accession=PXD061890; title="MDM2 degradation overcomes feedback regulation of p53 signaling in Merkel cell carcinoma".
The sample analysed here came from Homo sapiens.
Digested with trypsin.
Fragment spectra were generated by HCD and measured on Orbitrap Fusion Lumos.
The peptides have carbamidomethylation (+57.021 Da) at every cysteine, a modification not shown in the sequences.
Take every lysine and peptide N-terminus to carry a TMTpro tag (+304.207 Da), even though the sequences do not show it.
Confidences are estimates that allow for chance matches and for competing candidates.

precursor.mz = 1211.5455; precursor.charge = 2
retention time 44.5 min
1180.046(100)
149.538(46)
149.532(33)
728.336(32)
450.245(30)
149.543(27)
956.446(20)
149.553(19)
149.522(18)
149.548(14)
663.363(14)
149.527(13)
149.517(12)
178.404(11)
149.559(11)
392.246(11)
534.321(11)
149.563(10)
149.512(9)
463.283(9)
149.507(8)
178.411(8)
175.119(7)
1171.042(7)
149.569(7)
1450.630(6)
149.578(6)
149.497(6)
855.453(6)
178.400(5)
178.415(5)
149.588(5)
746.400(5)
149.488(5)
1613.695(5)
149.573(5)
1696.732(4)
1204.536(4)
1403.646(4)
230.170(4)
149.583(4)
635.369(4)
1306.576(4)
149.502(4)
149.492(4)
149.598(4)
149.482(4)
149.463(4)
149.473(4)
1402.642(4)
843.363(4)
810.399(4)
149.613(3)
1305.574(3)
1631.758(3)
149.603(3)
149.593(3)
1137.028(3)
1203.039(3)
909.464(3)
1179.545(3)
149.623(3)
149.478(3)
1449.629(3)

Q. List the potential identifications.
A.
  SAAEM[+15.9949]YGSSFDLDYDFQR, 99%

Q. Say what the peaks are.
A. y1 +R = 175.119; y3 +FQ = 450.245; y5 +YD = 728.336; y6 +D = 843.363; y7 +L = 956.446; y10 +SFD = 1305.574; y12 +GS = 1449.629; b1 +S = 392.246; b2 +A = 463.283; b3 +A = 534.321; b4 +E = 663.363; b5 +M[+15.9949] = 810.399; b9 = 1204.536; b5-CH4SO = 746.400; b6-CH4SO = 909.464; b11-CH4SO = 1402.642; a4 = 635.369; parent-CH4SO(2+) = 1179.545; parent-NH3(2+) = 1203.039; y10 13C = 1306.576; b11-CH4SO 13C = 1403.646

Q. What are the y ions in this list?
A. y1, y3, y5, y6, y7, y10 and y12.

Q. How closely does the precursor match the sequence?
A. Theoretical m/z 1211.5450; mass error +0.4 ppm.

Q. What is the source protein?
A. Isoform C1 of Heterogeneous nuclear ribonucleoproteins C1/C2 (HNRNPC, P07910-2), residues 100 to 117.

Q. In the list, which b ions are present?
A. b1, b2, b3, b4, b5 and b9.